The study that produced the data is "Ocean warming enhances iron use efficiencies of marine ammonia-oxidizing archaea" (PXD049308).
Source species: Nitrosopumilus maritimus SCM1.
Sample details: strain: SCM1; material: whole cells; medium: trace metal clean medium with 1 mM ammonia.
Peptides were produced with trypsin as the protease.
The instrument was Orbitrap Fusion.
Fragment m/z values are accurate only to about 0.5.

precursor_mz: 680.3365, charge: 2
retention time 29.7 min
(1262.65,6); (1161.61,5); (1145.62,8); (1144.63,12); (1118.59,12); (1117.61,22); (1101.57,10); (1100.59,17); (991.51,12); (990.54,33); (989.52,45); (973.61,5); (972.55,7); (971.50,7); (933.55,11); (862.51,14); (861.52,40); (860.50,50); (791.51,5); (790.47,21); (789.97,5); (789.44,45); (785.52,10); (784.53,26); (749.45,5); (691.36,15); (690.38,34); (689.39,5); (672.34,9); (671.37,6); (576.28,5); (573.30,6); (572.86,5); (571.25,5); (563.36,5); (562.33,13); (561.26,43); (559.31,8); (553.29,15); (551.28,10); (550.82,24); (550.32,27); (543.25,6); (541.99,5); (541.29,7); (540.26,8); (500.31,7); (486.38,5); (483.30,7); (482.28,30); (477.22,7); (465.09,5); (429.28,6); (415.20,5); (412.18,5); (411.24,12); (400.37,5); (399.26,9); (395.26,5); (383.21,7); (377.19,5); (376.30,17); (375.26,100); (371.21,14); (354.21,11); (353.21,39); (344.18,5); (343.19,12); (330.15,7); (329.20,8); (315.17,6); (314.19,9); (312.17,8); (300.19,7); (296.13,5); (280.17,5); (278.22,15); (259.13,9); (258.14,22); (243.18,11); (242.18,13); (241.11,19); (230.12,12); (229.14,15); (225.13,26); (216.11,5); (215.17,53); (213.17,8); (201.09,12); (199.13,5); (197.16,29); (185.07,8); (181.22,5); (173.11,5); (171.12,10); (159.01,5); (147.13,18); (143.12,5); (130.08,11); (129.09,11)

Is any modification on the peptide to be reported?
No, none.

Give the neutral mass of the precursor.
In daltons, 1358.658, from (m/z − 1.00728) × 2.

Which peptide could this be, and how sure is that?
1) ELQEAVEWPMK [near certain, 99%]

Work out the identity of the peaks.
y1 147.13, y2 278.22, y3 375.26, y4 561.26, y5 690.38, y6 789.44, y6++ 395.26, y7 860.50, y8 989.52, y9 1117.61, y9++ 559.31, b2 243.18, b3 371.21, b4 500.31, b5 571.25, y1-H2O 129.09, y8-H2O 971.50, y9-NH3 1100.59, b2-H2O 225.13, b3-H2O 353.21, b4-H2O 482.28, b5-H2O 553.29, a2 215.17, a3 343.19, prec-H2O++ 671.37, imm(W) 159.01, y3 isotope 376.30, y4 isotope 562.33, y5 isotope 691.36, y8 isotope 990.54, y9-NH3 isotope 1101.57, y9 isotope 1118.59

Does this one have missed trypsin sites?
No missed sites.